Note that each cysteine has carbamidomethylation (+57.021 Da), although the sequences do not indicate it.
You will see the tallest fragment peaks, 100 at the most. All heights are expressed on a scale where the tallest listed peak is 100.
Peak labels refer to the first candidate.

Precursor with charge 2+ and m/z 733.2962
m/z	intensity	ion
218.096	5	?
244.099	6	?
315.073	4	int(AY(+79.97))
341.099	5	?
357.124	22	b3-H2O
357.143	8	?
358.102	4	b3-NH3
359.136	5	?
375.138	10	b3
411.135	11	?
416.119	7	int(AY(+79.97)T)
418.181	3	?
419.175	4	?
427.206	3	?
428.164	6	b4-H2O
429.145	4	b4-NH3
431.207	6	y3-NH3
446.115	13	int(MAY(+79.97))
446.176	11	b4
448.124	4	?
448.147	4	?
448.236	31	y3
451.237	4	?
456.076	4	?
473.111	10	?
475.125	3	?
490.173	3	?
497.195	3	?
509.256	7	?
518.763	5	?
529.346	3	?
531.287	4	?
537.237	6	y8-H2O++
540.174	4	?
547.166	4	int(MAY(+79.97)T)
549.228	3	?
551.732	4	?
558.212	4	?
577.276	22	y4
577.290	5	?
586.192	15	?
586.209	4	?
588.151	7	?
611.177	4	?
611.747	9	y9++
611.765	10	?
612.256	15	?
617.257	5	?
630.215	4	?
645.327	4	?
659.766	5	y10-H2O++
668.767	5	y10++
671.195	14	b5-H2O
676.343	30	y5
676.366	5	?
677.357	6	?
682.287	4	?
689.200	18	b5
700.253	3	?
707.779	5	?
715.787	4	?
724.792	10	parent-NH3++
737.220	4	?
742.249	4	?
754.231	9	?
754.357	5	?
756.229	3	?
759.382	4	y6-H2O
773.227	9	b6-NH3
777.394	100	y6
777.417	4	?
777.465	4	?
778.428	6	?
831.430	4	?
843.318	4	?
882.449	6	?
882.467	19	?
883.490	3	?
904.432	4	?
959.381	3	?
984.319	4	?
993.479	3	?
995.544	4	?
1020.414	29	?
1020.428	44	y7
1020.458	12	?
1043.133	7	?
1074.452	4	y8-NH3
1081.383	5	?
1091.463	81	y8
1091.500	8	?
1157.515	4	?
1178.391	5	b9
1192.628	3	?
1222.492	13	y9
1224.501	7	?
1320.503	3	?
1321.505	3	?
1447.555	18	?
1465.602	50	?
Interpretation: ENMAY(+79.97)TVECLR (prob. 99%)
Modifications: phosphorylation on Y5
Elemental formula: C57H93N16O23PS2
Mass error: -0.0 ppm
Backbone bonds with an ion: 9 of 10
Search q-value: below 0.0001
Species: Homo sapiens
Observed mass: 1464.578 Da
Stretches of unproven order: L10-R11

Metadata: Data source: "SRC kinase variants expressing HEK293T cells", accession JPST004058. This one is from Homo sapiens. Sample details: strain: HEK293T; material: cell lysate; extract: TiO2 phosphopeptide enrichment. Peptides were generated by digestion with trypsin.